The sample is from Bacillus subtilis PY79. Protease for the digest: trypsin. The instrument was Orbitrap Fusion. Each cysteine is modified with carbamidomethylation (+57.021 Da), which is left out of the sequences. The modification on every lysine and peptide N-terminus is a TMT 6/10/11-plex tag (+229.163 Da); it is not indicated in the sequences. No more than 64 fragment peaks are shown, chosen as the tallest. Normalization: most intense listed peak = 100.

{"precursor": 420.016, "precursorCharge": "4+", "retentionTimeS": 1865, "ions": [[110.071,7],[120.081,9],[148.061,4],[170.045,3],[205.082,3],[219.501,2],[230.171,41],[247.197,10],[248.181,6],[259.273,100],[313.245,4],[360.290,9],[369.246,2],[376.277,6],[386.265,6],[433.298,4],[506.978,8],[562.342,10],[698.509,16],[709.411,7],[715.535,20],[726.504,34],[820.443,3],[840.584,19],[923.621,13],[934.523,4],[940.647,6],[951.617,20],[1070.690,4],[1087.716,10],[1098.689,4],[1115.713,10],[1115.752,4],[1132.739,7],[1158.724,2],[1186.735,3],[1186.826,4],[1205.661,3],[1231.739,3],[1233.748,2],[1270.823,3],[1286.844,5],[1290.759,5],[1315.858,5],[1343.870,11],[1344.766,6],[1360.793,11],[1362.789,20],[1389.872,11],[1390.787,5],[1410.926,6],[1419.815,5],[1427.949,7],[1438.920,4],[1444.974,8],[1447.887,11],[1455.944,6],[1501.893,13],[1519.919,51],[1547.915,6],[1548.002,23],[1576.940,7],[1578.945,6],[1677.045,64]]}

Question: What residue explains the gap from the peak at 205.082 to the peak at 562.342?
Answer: Between the peaks lies a gap of 357.260, matching lysine (K) with a TMT 6/10/11-plex tag, for which the residue mass is 357.258.

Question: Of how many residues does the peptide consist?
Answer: Peptide length = 8 residues.

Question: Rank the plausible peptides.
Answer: RKPQFKGE
ID confidence: almost certain, 99%
Competing matches: nothing close

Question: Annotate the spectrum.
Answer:
- 120.081: F immonium
- 148.061: y1
- 205.082: y2
- 230.171: cleaved tag
- 562.342: y3
- 709.411: y4
- 715.535: a2
- 726.504: b2-17
- 820.443: y5-17
- 840.584: b3
- 934.523: y6
- 951.617: b4-17
- 1087.716: a5
- 1098.689: b5-17
- 1115.713: b5
- 1455.944: b6-17
- 1677.045: precursor

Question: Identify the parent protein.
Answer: Probable enoyl-CoA hydratase (fadB, P94549), residues 251 to 258.

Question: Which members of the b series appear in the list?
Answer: b3 and b5.